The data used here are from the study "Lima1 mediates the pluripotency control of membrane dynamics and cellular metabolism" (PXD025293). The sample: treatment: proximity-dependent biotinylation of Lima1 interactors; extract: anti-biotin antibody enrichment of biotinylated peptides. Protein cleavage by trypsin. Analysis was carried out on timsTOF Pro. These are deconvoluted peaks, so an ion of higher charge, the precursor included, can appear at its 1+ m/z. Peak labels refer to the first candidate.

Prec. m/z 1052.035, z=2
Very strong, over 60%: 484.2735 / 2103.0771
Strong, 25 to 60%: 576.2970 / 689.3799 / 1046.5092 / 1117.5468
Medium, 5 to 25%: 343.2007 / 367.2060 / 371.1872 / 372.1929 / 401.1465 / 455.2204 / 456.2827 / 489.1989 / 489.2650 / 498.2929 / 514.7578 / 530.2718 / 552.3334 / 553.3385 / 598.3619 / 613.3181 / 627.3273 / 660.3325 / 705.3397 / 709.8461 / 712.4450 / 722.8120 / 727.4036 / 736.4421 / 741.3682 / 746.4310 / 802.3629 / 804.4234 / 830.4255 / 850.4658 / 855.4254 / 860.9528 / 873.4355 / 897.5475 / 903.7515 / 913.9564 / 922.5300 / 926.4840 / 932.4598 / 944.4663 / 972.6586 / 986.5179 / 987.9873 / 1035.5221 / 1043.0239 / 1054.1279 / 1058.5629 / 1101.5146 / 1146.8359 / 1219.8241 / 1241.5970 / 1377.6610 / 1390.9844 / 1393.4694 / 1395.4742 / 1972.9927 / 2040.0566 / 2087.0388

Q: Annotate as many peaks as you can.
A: 484.2735 b5, 1046.5092 y9, 1117.5468 y10, 576.2970 y5, 689.3799 y6, 873.4355 b8, 1377.6610 y12, 986.5179 b9, 489.2650 y4, 932.4598 y8, 371.1872 b4, 456.2827 a5, 1043.0239 parent-H2O++, 855.4254 b8-H2O

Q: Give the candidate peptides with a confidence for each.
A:
- GVDVIIEM[+15.9949]LANENLSNDLK | 99%

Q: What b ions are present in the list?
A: b4, b5, b8 and b9.

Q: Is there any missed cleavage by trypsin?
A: No site was missed.

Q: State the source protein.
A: Quinone oxidoreductase (Cryz, P47199), residues 219 to 237.